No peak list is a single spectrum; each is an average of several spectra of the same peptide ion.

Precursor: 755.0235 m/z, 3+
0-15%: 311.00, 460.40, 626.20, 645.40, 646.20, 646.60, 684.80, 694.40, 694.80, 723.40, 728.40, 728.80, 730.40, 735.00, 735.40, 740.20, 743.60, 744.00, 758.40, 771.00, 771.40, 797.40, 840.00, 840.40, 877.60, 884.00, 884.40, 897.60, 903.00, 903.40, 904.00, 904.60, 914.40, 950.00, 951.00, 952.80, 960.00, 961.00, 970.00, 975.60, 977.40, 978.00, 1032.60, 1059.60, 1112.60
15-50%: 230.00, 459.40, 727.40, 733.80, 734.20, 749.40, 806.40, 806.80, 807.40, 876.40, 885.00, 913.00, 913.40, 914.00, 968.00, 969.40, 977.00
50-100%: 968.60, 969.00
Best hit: YM(+15.99)QGGVASGFHHVSTNDVNVK, probability 99%
PTMs: oxidation on M2; Formula: C97H147N29O32S; Monoisotopic mass: 2262.0488 Da; Matched intensity: 27%; Cleavages seen: 10 of 20
Identified fragments: 459.40 y4; 876.40 y8; 975.60 y9; 1112.60 y10; 727.40 y13++; 771.00 y14++; 806.40 y15++; 884.40 y17++; 913.40 y18++; 977.00 y19++; 311.00 b2; 723.40 b7; 694.40 b13++; 903.00 b17++; 797.40 y15-H2O++; 728.80 b14-H2O++; 460.40 y4 M+1; 877.60 y8 M+1

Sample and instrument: Sample organism: Danio rerio. Fragmentation by CID. Fragment masses are of low resolution, good to about 0.5 m/z.